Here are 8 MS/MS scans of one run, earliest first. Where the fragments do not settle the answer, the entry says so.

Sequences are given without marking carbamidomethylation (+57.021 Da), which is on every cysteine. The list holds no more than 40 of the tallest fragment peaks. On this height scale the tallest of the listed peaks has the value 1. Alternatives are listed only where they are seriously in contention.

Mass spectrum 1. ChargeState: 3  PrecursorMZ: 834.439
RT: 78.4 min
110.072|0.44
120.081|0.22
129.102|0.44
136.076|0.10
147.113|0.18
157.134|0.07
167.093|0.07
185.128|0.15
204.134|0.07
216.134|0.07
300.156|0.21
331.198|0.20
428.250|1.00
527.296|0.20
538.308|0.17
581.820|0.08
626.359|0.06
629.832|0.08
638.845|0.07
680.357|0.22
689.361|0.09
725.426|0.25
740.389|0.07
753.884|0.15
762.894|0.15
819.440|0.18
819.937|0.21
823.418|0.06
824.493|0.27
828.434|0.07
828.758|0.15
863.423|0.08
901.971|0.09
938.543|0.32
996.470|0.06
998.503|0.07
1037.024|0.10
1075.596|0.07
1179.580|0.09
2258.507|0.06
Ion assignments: y1 (147.113); y3 (331.198); y4 (428.250); y6++ (300.156); y8 (863.423); b5 (527.296); b6 (626.359); b7 (725.426); b8 (824.493); b10 (938.543); b11 (1075.596); b11++ (538.308); b12++ (581.820); b13++ (638.845); b14++ (689.361); b15++ (762.894); b16++ (819.440); b20++ (1037.024); y1-H2O (129.102); y2-H2O (216.134); b13-H2O++ (629.832); b14-H2O++ (680.357); b15-H2O++ (753.884); p-NH3+++ (828.434); H immonium (110.072); F immonium (120.081); Y immonium (136.076); b16++ isotope (819.937)
Ranked matches:
1. VRGVDVVVGGHSNTFLYTGNPPSK selected as M+1 (confident, 99%)

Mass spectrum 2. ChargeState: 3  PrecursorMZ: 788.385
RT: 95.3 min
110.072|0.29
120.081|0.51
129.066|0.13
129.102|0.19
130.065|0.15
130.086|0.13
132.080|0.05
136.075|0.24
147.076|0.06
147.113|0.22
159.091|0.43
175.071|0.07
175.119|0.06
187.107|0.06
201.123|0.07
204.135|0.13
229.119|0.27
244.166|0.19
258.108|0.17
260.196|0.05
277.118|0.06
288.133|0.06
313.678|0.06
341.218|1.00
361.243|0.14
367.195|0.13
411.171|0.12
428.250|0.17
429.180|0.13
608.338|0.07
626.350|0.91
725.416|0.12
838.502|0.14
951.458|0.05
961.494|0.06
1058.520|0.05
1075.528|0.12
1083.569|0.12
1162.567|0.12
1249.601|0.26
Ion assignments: y1 (147.113); y2 (244.166); y3 (341.218); y4 (428.250); y6 (626.350); y6++ (313.678); y7 (725.416); y8 (838.502); y11++ (608.338); b2 (175.071); y1-H2O (129.102); y1-NH3 (130.086); b3-H2O (258.108); a2 (147.076); int FE (277.118); int TW (288.133); H immonium (110.072); F immonium (120.081); W immonium (159.091)
Ranked matches:
1. SSTWSMTAHGTTFELVPTSPPK selected as M+1 (fairly confident, 90%)

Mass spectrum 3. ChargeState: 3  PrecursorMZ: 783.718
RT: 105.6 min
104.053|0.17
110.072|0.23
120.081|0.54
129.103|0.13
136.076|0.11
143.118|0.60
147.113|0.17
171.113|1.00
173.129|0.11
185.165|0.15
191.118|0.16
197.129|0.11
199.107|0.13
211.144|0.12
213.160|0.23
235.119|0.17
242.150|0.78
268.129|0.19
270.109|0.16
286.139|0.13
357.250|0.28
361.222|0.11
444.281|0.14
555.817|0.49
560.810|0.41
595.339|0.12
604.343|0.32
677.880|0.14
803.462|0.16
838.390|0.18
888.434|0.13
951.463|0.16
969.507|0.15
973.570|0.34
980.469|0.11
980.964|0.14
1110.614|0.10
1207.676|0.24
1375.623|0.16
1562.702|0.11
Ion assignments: y1 (147.113); y3 (357.250); y4 (444.281); y7 (888.434); y13 (1562.702); y14++ (838.390); y17++ (980.964); b2 (171.113); b3 (242.150); y1-H2O (129.103); y8-H2O (969.507); a2 (143.118); int PT (199.107); int PL (211.144); int PTS-H2O (268.129); int PTS (286.139); H immonium (110.072); F immonium (120.081)
Ranked matches:
1. GIAFPTSISVN[Deamidated]NCVCHFSPLK (doubtful, 30%)
2. GIAFPTSISVNN[Deamidated]CVCHFSPLK (doubtful, 30%)
3. anything else (tentative, 40%)

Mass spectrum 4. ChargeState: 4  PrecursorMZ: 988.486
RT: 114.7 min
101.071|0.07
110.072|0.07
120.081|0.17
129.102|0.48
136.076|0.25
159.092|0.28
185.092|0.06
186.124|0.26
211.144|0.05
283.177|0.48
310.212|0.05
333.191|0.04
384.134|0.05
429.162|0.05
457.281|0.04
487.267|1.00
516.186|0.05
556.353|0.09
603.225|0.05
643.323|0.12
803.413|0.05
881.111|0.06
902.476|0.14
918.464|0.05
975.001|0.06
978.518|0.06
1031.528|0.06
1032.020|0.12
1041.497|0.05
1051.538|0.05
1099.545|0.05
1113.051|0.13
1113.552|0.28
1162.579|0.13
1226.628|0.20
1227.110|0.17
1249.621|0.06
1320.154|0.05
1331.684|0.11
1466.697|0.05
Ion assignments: y2 (333.191); y4 (487.267); b15++ (803.413); b17++ (918.464); b18++ (975.001); b19++ (1032.020); b20++ (1113.552); b22++ (1227.110); b23++ (1320.154); int GK (186.124); int IP (211.144); int PGK (283.177); Q immonium (101.071); H immonium (110.072); F immonium (120.081); Y immonium (136.076); W immonium (159.092)
Ranked matches:
1. AVRQEPVQFGEIGGHTQ[Deamidated]INYVQWYECGTTIPGKW selected as M+1 (tentative, 60%)
2. AVRQEPVQFGEIGGHTQINYVQWYECGTTIPGKW selected as M+2 (doubtful, 15%)
3. AVRQEPVQFGEIGGHTQIN[Deamidated]YVQWYECGTTIPGKW selected as M+1 (doubtful, 5%)
4. anything else (doubtful, 20%)

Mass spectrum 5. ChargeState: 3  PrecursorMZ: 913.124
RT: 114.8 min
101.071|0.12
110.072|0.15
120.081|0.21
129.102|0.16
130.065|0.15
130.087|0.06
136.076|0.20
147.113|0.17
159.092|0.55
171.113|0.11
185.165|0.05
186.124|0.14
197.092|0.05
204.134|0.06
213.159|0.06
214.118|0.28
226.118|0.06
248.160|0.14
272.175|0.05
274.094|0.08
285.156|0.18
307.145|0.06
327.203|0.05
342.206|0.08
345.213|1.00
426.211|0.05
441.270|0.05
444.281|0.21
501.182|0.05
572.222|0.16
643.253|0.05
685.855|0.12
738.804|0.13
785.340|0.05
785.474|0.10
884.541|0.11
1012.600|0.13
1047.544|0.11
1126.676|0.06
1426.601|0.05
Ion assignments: y1 (147.113); y2 (248.160); y3 (345.213); y4 (444.281); y7 (785.474); y8 (884.541); y9 (1012.600); b2 (214.118); b3 (285.156); b13 (1426.601); y1-H2O (129.102); y1-NH3 (130.087); y3-H2O (327.203); b2-NH3 (197.092); a2 (186.124); int LV-CO (185.165); int LV (213.159); int VDLL (441.270); Q immonium (101.071); H immonium (110.072); W immonium (159.092)
Ranked matches:
1. VNAWTSGHN[Deamidated]DQSQWLQVDLLVPTK (tentative, 50%)
2. VNAWTSGHNDQSQ[Deamidated]WLQVDLLVPTK (doubtful, 15%)
3. VNAWTSGHNDQ[Deamidated]SQWLQVDLLVPTK (doubtful, 10%)
4. anything else (doubtful, 25%)

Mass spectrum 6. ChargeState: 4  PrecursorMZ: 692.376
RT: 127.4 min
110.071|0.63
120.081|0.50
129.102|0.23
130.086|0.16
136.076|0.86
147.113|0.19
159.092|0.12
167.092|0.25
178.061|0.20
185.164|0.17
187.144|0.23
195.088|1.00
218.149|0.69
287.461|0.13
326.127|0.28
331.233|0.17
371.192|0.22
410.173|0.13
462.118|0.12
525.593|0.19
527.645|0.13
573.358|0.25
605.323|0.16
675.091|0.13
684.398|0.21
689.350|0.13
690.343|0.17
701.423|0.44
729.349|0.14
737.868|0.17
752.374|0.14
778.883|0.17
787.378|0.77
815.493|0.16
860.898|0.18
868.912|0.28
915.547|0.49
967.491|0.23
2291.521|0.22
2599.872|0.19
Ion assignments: y1 (147.113); y2 (218.149); y3 (331.233); y5 (573.358); y6 (701.423); y8 (915.547); b2 (195.088); b3 (326.127); b13++ (787.378); b14++ (868.912); y1-H2O (129.102); y1-NH3 (130.086); y6-NH3 (684.398); b13-NH3++ (778.883); a2 (167.092); int IQE (371.192); H immonium (110.071); Y immonium (136.076); W immonium (159.092)
Ranked matches:
1. GHMLENHVERLWAYLTIQELLAK selected as M+2 (fairly confident, 90%)

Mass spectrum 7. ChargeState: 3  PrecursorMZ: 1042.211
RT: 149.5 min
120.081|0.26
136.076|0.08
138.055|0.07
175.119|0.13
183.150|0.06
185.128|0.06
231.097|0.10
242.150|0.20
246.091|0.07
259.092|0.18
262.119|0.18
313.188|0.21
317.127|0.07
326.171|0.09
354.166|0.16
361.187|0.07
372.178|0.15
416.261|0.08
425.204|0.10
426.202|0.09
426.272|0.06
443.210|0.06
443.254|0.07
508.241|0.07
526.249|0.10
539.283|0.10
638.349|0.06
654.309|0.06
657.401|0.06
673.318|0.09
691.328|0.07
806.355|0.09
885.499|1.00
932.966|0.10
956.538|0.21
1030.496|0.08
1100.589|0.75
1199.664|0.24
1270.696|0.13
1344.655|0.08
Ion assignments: y16++ (932.966); b2 (185.128); b3 (242.150); b4 (313.188); b5 (426.272); F immonium (120.081); Y immonium (136.076)
Ranked matches:
1. ALGAIVYITEIDPICALQACMDGFRVVK selected as M+1 (tentative, 60%)
2. anything else (tentative, 40%)

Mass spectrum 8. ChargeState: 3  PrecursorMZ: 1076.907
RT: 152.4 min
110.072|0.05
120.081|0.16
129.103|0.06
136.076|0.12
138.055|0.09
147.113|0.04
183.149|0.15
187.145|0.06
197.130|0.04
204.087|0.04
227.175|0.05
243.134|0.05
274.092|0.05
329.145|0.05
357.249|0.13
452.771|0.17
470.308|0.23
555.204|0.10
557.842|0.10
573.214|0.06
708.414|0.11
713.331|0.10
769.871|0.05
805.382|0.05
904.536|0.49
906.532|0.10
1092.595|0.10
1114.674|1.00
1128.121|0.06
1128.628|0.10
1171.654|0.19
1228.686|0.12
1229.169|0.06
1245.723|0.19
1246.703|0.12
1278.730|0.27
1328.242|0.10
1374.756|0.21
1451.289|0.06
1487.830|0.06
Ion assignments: y4 (470.308); y6 (708.414); y8 (904.536); y8++ (452.771); H immonium (110.072); Y immonium (136.076)
Ranked matches:
1. GGVEDEVTLSAYITIALLEM[Oxidation]SLPVTHPVVR selected as M+3 (tentative, 60%)
2. anything else (tentative, 40%)

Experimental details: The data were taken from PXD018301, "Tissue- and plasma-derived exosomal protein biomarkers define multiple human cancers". Species listed for the study: Homo sapiens and Mus musculus. Conditions of this sample: material: exosomes from cell culture supernatant; extract: sequential ultracentrifugation, tryptic digest. The digest was prepared with trypsin. For these spectra the fragmentation method was HCD.